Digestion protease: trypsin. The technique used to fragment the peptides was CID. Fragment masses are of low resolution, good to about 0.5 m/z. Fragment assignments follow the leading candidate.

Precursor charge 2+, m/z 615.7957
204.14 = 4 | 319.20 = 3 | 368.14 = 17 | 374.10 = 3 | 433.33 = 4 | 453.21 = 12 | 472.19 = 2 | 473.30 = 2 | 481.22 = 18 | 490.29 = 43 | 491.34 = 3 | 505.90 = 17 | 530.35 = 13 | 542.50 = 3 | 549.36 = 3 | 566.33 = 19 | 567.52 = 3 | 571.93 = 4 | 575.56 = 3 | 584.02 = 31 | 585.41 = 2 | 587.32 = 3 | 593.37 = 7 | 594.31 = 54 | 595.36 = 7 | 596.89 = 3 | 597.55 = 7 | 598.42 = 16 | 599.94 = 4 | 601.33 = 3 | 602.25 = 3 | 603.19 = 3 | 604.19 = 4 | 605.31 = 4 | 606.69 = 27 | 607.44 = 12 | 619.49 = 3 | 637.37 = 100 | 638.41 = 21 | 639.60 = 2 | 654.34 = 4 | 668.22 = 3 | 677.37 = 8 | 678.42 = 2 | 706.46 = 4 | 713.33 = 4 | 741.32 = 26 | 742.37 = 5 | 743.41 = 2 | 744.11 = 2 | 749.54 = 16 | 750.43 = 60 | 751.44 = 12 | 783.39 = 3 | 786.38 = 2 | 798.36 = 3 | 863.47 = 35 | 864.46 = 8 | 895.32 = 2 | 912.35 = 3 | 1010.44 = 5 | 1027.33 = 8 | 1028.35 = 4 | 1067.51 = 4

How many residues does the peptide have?
11 amino acid residues.

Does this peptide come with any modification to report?
Yes. On the peptide: oxidation on M3.

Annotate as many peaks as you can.
mz,ion
204.14,y2
319.20,y3
368.14,b3
433.33,y4
453.21,a4
472.19,y5-H2O
481.22,b4
490.29,y5
491.34,y5 iso1
505.90,y9^2
566.33,a5
594.31,b5
595.36,b5 iso1
606.69,parent-H2O^2
637.37,y6
638.41,y6 iso1
713.33,a6
741.32,b6
742.37,b6 iso1
750.43,y7
751.44,y7 iso1
798.36,b7
863.47,y8
864.46,y8 iso1
895.32,b8-NH3
912.35,b8
1027.33,b9
1028.35,b9 iso1

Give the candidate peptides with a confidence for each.
YGM(ox)IIFGNDGK
Match confidence: firm

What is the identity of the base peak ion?
The signal at m/z 637.37 corresponds to y6, namely the last 6 residues (FGNDGK), charge 1+.

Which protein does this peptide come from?
PEST proteolytic signal-containing nuclear protein (CGI_10014314, K1QHH8), residues 413 to 423 (other genes whose proteins hold it: 1).

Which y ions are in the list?
y2, y3, y4, y5, y6, y7, y8 and y9.

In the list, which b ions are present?
b3, b4, b5, b6, b7, b8 and b9.